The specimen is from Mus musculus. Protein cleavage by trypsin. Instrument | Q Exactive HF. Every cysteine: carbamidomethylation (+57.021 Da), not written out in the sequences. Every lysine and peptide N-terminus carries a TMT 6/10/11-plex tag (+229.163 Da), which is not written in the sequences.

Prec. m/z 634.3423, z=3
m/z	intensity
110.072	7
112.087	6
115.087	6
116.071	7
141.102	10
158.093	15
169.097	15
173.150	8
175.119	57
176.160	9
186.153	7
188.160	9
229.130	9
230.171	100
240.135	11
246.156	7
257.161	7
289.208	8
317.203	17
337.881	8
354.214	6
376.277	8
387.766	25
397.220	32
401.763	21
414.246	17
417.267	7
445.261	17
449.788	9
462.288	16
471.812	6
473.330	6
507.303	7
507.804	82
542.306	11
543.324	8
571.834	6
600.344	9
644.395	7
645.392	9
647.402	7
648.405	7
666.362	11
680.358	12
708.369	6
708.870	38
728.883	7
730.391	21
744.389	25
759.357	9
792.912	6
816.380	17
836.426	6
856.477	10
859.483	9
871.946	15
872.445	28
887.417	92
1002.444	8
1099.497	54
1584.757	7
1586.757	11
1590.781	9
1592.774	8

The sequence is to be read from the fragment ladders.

The neutral mass of the precursor (m/z 634.3423, 3+) is 1900.005 Da.

y series, read from the C-terminus, beginning at water plus a proton (19.018):
y1 175.119: +156.101 = R
y2 246.156: +71.037 = A
y4 414.246: +168.090 = a mass that would fit A + P
y(n) 542.306: +128.060 = a mass that would fit Q, or A + G
y(n) 759.357: +217.051 = a mass that would fit C(+57.02) + G
y(n) 816.380: +57.023 = G
y(n) 887.417: +71.037 = A
y(n) 1002.444: +115.027 = D
y(n) 1099.497: +97.053 = P
How far from the last y ion to MH+? 801.52 = a gap, left open

Here is the b series, read from the N-terminus and starting from a proton (1.007):
b1 317.203: +316.196 = S with the terminal +229.16
b2 445.261: +128.058 = Q

The complement of y 1099.497 lies 357.26 from b 445.261: K(+229.16)

Together the steps give SQKPDAG{217.051}{128.060}{168.090}AR, with each open stretch written as its mass.

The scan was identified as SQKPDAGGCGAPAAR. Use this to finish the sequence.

217.051 = GC(+57.02) (calculated 217.052)
128.060 = GA (calculated 128.059)
168.090 = PA (calculated 168.090)
Whole peptide: calculated 1899.999 Da, measured 1900.005.

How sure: 0.99
Ions assigned:
112.09 imm. R-NH3
141.10 internal AP-CO
158.09 y1-NH3
169.10 internal AP
175.12 y1
229.13 y2-NH3
230.17 tag ion
240.14 internal APA
246.16 y2
289.21 a1
317.20 b1
397.22 y4-NH3
401.76 b3 2+
414.25 y4
417.27 a2
445.26 b2
507.80 b5 2+
542.31 y6
543.32 b6 2+
571.83 b7 2+
600.34 b8 2+
680.36 b9 2+
708.87 b10 2+
728.88 y13 2+
744.39 b11 2+
759.36 y8
792.91 b12 2+
816.38 y9
887.42 y10
1002.44 y11
1099.50 y12